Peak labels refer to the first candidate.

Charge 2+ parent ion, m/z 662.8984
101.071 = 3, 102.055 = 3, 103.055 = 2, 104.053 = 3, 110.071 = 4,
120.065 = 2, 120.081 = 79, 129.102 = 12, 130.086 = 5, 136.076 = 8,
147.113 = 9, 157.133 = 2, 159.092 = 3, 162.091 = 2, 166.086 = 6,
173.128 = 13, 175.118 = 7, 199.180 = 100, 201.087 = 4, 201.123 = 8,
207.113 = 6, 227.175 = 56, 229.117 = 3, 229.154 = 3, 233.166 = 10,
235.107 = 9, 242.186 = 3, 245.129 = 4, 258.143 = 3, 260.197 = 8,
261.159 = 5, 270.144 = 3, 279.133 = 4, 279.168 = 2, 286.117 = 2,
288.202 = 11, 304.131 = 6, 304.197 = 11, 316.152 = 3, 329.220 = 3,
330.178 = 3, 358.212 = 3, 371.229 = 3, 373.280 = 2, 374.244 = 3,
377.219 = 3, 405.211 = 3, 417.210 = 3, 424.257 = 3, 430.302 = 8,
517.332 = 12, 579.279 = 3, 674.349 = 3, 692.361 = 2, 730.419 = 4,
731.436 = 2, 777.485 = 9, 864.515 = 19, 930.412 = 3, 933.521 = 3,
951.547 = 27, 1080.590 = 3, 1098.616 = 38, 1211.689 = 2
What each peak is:
147.113  y1
260.197  y2
373.280  y3
430.302  y4
517.332  y5
777.485  y7
864.515  y8
951.547  y9
1098.616  y10
1211.689  y11
227.175  b2
374.244  b3
129.102  y1-H2O
130.086  y1-NH3
242.186  y2-H2O
199.180  a2
173.128  internal-SL-CO
201.123  internal-SL
207.113  internal-FS-CO
233.166  internal-LF-CO
235.107  internal-FS
258.143  internal-SGI
261.159  internal-LF
371.229  internal-SGIL
405.211  internal-LFSG
120.081  imm. F
Rank 1: LLFSSLFSGILK
Confidence: 0.99
Other possibilities: n/a
Molecular formula: C65H105N13O16; Theoretical neutral mass: 1323.7802 Da; Share of listed intensity explained: 76%; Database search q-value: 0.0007; Measured neutral mass: 1323.782 Da; Order not shown by the fragments: L6-F7

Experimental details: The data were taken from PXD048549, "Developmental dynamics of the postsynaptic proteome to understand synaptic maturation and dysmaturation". Organisms in this study: Callithrix jacchus and Mus musculus. The sample: health: normal; time: adult; extract: postsynaptic density fraction. Enzyme: trypsin. Fragment spectra were generated by HCD and measured on Q Exactive HF-X.